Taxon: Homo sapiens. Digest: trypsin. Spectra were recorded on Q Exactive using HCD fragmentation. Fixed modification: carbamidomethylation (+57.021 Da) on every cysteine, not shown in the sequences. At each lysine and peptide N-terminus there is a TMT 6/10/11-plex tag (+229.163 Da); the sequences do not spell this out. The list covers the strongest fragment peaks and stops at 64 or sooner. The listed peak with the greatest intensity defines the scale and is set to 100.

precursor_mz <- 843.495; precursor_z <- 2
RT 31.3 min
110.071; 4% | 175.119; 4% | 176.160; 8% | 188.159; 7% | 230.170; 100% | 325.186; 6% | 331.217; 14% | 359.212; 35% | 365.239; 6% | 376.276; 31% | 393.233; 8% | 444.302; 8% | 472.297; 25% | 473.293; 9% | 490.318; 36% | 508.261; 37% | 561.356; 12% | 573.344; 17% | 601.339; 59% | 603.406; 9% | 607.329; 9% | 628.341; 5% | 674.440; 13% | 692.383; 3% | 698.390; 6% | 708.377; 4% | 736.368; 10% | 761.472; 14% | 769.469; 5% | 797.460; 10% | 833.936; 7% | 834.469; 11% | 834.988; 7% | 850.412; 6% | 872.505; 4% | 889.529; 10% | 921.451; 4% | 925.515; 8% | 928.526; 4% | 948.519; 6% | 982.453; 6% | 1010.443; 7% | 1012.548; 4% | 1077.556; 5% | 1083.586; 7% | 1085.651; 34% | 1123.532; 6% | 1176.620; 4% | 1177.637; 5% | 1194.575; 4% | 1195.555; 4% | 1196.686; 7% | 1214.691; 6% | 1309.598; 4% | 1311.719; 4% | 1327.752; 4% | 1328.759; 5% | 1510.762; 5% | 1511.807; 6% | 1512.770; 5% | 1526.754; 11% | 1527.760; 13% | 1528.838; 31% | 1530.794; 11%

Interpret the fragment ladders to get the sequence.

Neutral precursor mass: 1684.975 Da, from m/z 843.495 at charge 2+.

Starting from water plus a proton (19.018), the y series reads from the C-terminus:
y1 376.276: +357.258 = K(+229.16)
y2 490.318: +114.042 = N
y3 603.406: +113.088 = L/I
y4 674.440: +71.034 = A
y5 761.472: +87.032 = S
y6 889.529: +128.057 = Q
y8 1085.651: +196.122 = perhaps P + V (order unknown)
y9 1214.691: +129.040 = E
Taking the last y ion from MH+ leaves 471.29 = perhaps E + L/I, after taking off the terminal +229.16 (order unknown)

b ions in order from the N-terminus, measured from a proton (1.007):
b1 359.212: +358.205 = E with the terminal +229.16
b2 472.297: +113.085 = L/I
b3 601.339: +129.042 = E
b4 698.390: +97.051 = P
b5 797.460: +99.070 = V
b6 925.515: +128.055 = Q
b7 1012.548: +87.033 = S
b8 1083.586: +71.038 = A
From: last b ion; to: whole peptide (MH+ - H2O); difference: 584.39 = an unresolved gap

Answer: the peptide is ELEPVQSAINK, with calculated mass 1684.977 Da. The steps do not tell L from I, so the letters chosen there are not shown by the ladders.

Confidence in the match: near certain
Annotated peaks:
ion	m/z
y1 +K	376.276
y2 +N	490.318
y3 +I	603.406
y4 +A	674.440
y5 +S	761.472
y6 +Q	889.529
y8 +PV	1085.651
y9 +E	1214.691
b1 +E	359.212
b2 +L	472.297
b3 +E	601.339
b4 +P	698.390
b5 +V	797.460
b6 +Q	925.515
b7 +S	1012.548
b8 +A	1083.586
y2-NH3	473.293
y6-NH3	872.505
a1	331.217
a2	444.302
a3	573.344
a5	769.469
p-NH3(2+)	834.988
internal PVQ	325.186
intact tag	230.170